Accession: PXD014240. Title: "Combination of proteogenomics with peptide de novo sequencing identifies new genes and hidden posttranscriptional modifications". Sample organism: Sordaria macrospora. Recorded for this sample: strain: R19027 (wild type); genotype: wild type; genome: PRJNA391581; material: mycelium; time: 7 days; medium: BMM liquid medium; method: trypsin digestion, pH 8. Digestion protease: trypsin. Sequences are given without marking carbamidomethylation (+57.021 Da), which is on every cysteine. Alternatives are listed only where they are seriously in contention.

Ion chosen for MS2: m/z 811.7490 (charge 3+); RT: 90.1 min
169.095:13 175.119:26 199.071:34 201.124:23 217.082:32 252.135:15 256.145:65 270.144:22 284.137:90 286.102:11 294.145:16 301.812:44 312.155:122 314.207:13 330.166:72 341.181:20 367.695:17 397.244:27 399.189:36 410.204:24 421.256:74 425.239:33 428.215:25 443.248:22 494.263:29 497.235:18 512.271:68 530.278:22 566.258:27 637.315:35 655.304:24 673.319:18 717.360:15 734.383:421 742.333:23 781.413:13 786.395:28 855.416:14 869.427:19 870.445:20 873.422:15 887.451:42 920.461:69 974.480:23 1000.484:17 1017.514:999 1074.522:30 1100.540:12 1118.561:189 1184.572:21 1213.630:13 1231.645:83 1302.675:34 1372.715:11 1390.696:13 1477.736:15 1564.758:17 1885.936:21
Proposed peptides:
1. ESILSPATASSSALTPWPTDFVR: 0.99
Modified residues: none
Molecular formula: C109H169N27O36
Calculated mass: 2432.2224 Da
Precursor error: +1.2 ppm
Intensity explained: 82%
Backbone bonds with an ion: 12 of 22
Organism: Sordaria macrospora
Precursor neutral mass: 2432.225 Da
Marked peaks: 175.119 -> y1; 421.256 -> y3; 734.383 -> y6; 367.695 -> y6++; 920.461 -> y7; 1017.514 -> y8; 1118.561 -> y9; 1231.645 -> y10; 1302.675 -> y11; 217.082 -> b2; 330.166 -> b3; 443.248 -> b4; 530.278 -> b5; 717.360 -> y6-NH3; 1000.484 -> y8-NH3; 1213.630 -> y10-H2O; 1885.936 -> y18-H2O; 199.071 -> b2-H2O; 312.155 -> b3-H2O; 425.239 -> b4-H2O; 512.271 -> b5-H2O; 781.413 -> b8-H2O; 1184.572 -> b13-H2O; 169.095 -> internal PA; 201.124 -> internal SI; 252.135 -> internal PAT-H2O; 256.145 -> internal PW-CO; 270.144 -> internal PAT; 284.137 -> internal PW; 314.207 -> internal SIL; 341.181 -> internal PATA; 428.215 -> internal PATAS